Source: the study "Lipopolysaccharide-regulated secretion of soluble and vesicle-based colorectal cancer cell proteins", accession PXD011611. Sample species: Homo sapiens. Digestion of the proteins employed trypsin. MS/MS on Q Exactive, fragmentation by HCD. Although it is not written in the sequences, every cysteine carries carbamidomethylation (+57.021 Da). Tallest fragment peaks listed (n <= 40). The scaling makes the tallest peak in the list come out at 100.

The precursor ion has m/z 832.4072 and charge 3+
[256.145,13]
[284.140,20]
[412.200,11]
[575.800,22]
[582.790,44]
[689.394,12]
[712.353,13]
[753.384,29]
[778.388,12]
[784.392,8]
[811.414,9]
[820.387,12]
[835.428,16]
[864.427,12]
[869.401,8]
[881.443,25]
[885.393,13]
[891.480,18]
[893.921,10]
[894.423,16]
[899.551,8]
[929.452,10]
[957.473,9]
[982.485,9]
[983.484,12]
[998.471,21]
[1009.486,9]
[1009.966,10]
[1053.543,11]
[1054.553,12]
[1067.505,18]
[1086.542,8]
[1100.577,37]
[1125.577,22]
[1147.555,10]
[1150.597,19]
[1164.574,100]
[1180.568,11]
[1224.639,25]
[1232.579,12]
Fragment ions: -
Leading candidate: not identified